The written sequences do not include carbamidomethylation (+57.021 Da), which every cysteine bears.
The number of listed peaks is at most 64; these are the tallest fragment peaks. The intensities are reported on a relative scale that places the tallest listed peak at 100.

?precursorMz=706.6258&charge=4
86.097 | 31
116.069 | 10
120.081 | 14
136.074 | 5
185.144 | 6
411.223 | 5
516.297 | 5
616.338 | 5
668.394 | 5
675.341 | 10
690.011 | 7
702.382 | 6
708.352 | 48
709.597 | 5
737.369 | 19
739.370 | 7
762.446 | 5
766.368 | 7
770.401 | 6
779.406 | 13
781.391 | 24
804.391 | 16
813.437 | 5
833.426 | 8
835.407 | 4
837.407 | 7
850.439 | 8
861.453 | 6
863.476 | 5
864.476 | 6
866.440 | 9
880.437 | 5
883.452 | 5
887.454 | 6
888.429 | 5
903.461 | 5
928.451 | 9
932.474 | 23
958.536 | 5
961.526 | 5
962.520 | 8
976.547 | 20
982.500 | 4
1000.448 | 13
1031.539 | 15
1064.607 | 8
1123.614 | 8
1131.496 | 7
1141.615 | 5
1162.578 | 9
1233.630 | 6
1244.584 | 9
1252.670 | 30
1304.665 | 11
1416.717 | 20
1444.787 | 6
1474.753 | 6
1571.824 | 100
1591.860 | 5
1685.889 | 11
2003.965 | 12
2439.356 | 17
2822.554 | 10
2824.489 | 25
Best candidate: LLQQGHVSIFEPGLAAMVKENLESGR
Certainty: 99%
Modifications: none; Molecular formula: C124H203N35O38S; Calculated mass: 2822.4749 Da; Error: -0.3 ppm; Intensity explained: 43%; Backbone bonds with an ion: 13 of 25; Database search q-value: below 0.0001; Neutral mass: 2822.474 Da; Order taken from the database: Q3-S8, G13-L14, N21-R26
Peak labels:
y15	1571.824
immonium L/I	86.097
b11	1252.670
y8	932.474
b9	976.547
y7	804.391
y9	1031.539
immonium F	120.081
y12	1304.665
y6	675.341
y10	1162.578
y24(3+)	866.440
b10	1123.614
p-NH3(4+)	702.382
y14	1474.753
y11	1233.630
b9-H2O	958.536
b8	863.476

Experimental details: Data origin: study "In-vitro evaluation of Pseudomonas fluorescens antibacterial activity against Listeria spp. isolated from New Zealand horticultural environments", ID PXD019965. The sample was sourced from Pseudomonas fluorescens. Sample conditions: material: cells; medium: BHI broth; time: 24 h growth; extract: whole-cell lysate, tryptic digest. Protease: trypsin. Mass spectrometer used: TripleTOF 6600.